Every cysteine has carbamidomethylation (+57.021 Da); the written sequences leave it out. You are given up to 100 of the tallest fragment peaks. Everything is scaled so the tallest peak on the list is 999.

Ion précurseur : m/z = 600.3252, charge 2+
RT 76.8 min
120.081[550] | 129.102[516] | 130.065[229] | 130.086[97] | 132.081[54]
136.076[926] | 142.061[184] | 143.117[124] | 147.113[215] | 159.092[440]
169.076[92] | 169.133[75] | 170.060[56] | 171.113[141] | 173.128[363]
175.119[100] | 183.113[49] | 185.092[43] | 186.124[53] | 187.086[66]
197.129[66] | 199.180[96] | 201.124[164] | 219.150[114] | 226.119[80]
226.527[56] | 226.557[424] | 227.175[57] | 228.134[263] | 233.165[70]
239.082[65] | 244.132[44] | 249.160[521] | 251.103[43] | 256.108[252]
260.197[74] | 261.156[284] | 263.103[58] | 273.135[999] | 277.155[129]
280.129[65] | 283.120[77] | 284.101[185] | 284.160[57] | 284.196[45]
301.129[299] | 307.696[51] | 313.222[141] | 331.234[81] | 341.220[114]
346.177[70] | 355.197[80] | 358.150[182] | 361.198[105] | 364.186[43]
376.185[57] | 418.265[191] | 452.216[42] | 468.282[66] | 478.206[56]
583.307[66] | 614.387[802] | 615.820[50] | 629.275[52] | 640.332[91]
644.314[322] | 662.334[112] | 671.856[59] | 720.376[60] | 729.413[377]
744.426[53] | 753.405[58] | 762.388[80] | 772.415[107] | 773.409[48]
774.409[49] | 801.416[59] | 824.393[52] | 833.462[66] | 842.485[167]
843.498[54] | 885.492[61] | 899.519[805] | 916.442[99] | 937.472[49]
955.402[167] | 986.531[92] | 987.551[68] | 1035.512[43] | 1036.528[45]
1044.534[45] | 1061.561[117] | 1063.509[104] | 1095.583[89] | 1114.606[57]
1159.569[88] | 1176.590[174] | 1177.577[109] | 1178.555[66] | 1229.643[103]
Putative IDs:
1. NWGIDPVSALK (confidence 0.99)
Molecular formula: C55H86N14O16
Precursor error: +1.0 ppm
Share of listed intensity explained: 38%
Cleavages seen: 8 of 10
Protein: 2-oxoacid:ferredoxin oxidoreductase, beta subunit (Ferpe_0350, H9UAE8)
Protein positions: 218-228
Species: Fervidobacterium pennivorans
Peptide ends: one end was not made by the enzyme
Matched peaks:
147.113 → y1
260.197 → y2
331.234 → y3
418.265 → y4
614.387 → y6
307.696 → y6(2+)
729.413 → y7
899.519 → y9
301.129 → b2
358.150 → b3
129.102 → y1-H2O
130.086 → y1-NH3
313.222 → y3-H2O
283.120 → b2-H2O
284.101 → b2-NH3
1035.512 → b10-H2O
273.135 → a2
284.160 → internal PVS
355.197 → internal PVSA
468.282 → internal PVSAL
159.092 → immonium W

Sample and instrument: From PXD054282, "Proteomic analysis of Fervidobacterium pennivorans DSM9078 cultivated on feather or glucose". Origin (species): Fervidobacterium pennivorans DSM 9078. Experimental condition: strain: DSM 9078; genome: CP003260. The sample was digested using trypsin. The spectra were recorded on Orbitrap Exploris 480.